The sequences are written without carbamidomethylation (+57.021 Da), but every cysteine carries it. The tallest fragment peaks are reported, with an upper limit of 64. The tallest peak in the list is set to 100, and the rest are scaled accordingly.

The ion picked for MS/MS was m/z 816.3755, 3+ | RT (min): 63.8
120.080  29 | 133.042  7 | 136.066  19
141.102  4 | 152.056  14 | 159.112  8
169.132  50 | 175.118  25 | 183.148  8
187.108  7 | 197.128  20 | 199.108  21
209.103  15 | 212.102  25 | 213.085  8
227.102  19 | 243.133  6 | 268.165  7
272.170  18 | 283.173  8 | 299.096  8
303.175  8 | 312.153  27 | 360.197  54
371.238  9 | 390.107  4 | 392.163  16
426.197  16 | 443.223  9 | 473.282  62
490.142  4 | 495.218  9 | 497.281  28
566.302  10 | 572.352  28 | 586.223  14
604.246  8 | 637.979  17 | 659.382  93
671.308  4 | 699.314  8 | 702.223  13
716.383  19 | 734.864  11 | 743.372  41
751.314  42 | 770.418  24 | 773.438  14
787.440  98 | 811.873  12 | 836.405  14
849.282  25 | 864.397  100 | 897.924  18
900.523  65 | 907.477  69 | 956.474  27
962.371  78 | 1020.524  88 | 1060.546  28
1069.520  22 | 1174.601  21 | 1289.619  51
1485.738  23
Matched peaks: {"175.118": "y1", "303.175": "y2", "360.197": "y3", "473.282": "y4", "572.352": "y5", "659.382": "y6", "787.440": "y7", "900.523": "y8", "1060.546": "y9", "1174.601": "y10", "1289.619": "y11", "1485.738": "y13", "743.372": "y13 2+", "209.103": "b2", "490.142": "b4", "702.223": "b6", "849.282": "b7", "962.371": "b8", "770.418": "y7-NH3", "734.864": "y13-NH3 2+", "392.163": "b4-H3PO4", "604.246": "b6-H3PO4", "751.314": "b7-H3PO4", "864.397": "b8-H3PO4", "159.112": "SV-CO internal", "169.132": "PV-CO internal", "187.108": "SV internal", "197.128": "PV internal", "212.102": "NP internal", "213.085": "PD internal", "312.153": "PVD internal", "390.107": "DNC internal", "426.197": "PVDN internal", "586.223": "PVDNC internal", "699.314": "PVDNCL internal", "120.080": "F immonium", "133.042": "C(cam) immonium"}
Suggested sequence: AHS[Phospho]NPDFLPVDNCLQSVLGQR
Reliability: very strong, 99%
Also possible: n/a
Monoisotopic mass: 2446.1101 Da
Cleavages seen: 16 of 20
Neutral mass: 2446.105 Da

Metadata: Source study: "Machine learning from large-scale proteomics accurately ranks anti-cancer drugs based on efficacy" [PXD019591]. Derived from Homo sapiens. The digest was prepared with trypsin. Data were collected on Q Exactive Plus.